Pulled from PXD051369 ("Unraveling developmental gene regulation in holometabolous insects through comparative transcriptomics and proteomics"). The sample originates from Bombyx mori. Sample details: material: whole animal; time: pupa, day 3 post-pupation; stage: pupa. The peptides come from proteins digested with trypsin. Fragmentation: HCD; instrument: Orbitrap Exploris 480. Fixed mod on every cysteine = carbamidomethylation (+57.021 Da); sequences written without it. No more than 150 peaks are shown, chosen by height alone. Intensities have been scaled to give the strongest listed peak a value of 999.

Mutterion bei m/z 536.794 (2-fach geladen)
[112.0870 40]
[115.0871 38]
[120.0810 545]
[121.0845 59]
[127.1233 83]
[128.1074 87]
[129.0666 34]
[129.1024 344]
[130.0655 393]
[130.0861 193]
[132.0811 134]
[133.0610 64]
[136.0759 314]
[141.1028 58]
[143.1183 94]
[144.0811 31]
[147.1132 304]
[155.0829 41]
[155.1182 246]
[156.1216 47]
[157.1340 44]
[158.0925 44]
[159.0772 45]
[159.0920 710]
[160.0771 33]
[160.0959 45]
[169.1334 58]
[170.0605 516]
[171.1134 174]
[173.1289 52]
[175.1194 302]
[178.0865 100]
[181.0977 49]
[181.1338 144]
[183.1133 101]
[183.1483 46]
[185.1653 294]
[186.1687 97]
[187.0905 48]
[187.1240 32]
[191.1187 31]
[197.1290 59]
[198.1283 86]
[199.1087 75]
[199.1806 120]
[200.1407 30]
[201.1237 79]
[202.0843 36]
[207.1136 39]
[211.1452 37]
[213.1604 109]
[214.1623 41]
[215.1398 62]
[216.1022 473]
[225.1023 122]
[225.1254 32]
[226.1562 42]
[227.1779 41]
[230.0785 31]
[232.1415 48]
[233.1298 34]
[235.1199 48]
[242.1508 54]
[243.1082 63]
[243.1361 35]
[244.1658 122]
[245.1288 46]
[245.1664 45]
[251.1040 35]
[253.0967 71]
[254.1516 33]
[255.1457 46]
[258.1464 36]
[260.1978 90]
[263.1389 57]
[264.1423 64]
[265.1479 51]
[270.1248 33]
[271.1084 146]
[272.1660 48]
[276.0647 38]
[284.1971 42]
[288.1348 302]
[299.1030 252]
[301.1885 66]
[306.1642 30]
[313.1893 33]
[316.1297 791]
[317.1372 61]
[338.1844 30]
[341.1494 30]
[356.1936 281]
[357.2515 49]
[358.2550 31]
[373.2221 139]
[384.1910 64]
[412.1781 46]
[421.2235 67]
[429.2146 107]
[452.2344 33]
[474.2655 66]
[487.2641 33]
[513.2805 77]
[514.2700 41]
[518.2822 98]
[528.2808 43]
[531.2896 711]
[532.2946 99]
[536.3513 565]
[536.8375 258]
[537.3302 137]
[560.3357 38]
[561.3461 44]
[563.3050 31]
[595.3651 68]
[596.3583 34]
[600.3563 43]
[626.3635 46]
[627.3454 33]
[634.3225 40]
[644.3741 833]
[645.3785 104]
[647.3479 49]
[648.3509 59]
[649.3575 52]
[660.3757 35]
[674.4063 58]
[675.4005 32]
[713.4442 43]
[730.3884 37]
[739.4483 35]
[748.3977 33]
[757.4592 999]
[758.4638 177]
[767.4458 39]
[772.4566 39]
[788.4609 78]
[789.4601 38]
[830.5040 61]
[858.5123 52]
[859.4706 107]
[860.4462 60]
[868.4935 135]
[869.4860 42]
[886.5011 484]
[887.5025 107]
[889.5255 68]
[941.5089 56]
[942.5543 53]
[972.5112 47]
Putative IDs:
1. WEIIGTPTR, probability 0.99
Modified residues: none; Matched intensity: 42%; Bonds covered: 7 of 8; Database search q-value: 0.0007; Protein match: Cubilin (A0A8R2R269); Protein positions: 2429-2437; Taxon: Bombyx mori; Order not fixed by the main ion series: P7-T8
Annotated peaks:
175.1194  y_1
373.2221  y_3
474.2655  y_4
531.2896  y_5
644.3741  y_6
757.4592  y_7
886.5011  y_8
316.1297  b_2
429.2146  b_3
158.0925  y_1-NH3
356.1936  y_3-NH3
513.2805  y_5-H2O
626.3635  y_6-H2O
627.3454  y_6-NH3
739.4483  y_7-H2O
868.4935  y_8-H2O
288.1348  a_2
528.2808  p-NH3^2
143.1183  internal IG-CO
159.0772  internal GT
171.1134  internal IG
181.0977  internal TP-H2O
199.1087  internal TP
199.1806  internal II-CO
215.1398  internal EI-CO
225.1254  internal EI-H2O
227.1779  internal II
243.1361  internal EI
284.1971  internal IIG
112.0870  imm. R-NH3
159.0920  imm. W
160.0959  imm. W M+1
532.2946  y_5 M+1
645.3785  y_6 M+1
758.4638  y_7 M+1
887.5025  y_8 M+1